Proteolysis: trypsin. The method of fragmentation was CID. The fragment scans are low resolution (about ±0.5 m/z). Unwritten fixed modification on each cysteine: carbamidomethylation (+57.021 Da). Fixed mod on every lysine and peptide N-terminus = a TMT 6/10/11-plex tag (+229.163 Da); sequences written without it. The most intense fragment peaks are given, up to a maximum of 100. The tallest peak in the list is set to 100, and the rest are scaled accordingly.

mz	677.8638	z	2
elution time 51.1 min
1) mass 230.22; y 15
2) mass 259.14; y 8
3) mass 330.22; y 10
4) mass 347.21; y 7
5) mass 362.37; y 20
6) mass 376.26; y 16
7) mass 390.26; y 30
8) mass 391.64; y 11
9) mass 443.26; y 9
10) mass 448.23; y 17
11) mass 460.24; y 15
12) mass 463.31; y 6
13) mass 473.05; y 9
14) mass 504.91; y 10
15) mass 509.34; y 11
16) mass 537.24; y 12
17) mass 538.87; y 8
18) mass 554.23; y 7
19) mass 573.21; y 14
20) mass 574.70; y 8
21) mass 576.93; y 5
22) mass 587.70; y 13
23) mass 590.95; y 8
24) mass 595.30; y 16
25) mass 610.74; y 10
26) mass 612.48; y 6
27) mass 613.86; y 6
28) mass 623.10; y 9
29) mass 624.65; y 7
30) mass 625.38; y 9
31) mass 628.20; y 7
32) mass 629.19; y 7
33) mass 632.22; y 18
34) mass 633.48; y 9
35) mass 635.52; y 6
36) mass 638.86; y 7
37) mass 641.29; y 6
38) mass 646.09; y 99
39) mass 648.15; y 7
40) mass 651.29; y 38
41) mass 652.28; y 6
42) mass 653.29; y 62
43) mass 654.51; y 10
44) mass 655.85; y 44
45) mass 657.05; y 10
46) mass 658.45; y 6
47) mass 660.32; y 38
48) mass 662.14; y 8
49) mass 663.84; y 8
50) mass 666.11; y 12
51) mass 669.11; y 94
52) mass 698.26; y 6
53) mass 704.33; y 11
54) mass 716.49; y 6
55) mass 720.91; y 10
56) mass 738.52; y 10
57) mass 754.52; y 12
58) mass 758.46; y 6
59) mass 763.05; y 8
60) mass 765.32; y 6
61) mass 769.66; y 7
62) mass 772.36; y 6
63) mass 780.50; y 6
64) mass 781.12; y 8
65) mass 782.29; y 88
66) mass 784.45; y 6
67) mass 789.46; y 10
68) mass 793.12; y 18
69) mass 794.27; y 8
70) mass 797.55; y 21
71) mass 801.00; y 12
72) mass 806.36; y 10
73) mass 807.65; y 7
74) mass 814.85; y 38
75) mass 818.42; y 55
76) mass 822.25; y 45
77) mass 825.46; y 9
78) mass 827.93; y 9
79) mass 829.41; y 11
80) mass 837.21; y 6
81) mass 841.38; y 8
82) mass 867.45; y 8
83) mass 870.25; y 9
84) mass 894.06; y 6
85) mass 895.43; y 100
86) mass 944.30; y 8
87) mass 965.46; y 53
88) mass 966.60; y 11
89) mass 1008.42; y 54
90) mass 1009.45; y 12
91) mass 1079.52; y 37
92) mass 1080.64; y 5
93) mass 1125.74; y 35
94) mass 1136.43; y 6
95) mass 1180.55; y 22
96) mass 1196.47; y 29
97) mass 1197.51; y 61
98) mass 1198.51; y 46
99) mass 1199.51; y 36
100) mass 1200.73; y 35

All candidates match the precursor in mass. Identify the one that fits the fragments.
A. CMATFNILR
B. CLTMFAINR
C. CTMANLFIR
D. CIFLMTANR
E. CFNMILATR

E
Matches among the b and y ions: 5 for A, 5 for B, 5 for C, 5 for D and 15 for E.

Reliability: near certain, 99%
Peak assignments:
895.43 → b5
669.11 → precursor-H2O 2+
782.29 → b4
818.42 → y7
1008.42 → b6
965.46 → y8
651.29 → b3
1079.52 → b7
390.26 → b1
1180.55 → b8
460.24 → y4
573.21 → y5
1009.45 → b6 iso1
537.24 → b2
704.33 → y6
966.60 → y8 iso1
443.26 → y4-NH3
259.14 → y2-NH3
867.45 → a5
347.21 → y3
765.32 → b4-NH3
652.28 → b3 iso1
1080.64 → b7 iso1